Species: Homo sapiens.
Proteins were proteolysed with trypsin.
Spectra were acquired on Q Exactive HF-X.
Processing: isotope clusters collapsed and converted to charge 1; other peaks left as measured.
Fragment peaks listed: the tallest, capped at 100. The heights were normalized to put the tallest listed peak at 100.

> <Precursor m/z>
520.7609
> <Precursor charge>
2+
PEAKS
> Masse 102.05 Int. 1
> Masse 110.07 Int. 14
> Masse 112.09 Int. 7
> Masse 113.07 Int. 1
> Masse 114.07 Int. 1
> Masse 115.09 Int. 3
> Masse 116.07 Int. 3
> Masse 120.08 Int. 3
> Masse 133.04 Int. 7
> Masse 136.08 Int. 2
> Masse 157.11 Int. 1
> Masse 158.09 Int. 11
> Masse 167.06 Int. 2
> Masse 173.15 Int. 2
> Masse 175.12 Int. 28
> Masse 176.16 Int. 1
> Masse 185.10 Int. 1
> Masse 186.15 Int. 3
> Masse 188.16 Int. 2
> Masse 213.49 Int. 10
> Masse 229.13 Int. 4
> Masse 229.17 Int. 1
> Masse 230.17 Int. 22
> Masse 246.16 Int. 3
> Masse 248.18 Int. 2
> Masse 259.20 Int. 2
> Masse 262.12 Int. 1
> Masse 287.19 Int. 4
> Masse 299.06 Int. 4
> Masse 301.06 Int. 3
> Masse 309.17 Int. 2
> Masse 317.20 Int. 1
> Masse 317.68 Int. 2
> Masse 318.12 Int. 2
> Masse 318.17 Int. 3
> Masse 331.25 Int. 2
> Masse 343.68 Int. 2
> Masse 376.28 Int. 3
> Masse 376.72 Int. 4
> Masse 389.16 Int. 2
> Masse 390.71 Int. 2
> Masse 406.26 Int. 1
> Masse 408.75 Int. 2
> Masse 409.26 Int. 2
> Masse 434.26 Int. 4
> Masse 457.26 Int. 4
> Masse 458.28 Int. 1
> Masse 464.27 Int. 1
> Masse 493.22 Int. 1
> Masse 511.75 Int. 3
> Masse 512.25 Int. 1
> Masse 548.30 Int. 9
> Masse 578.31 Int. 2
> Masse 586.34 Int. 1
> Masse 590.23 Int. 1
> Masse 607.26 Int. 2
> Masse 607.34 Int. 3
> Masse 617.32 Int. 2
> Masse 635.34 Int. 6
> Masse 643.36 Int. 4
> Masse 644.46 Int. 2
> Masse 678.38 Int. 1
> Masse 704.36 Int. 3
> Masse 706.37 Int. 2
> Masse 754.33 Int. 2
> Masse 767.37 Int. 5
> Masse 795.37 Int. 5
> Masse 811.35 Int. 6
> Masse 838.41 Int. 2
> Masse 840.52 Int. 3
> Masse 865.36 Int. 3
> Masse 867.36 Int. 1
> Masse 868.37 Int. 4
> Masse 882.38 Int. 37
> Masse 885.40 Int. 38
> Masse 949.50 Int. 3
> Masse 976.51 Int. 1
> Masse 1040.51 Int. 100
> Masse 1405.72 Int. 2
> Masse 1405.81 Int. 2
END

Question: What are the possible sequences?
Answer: [TMT6plex]-GFNSC[Carbamidomethyl]AR (0.99)

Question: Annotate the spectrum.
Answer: 175.12 y1, 246.16 y2, 493.22 y4, 607.26 y5, 754.33 y6, 287.19 b1, 434.26 b2, 548.30 b3, 635.34 b4, 795.37 b5, 157.11 y1-H2O, 158.09 y1-NH3, 229.13 y2-NH3, 389.16 y3-NH3, 590.23 y5-NH3, 617.32 b4-H2O, 259.20 a1, 406.26 a2, 607.34 a4, 767.37 a5, 511.75 prec-H2O++, 512.25 prec-NH3++, 1040.51 prec, 112.09 imm. R-NH3, 120.08 imm. F, 133.04 imm. C(cam), 230.17 whole tag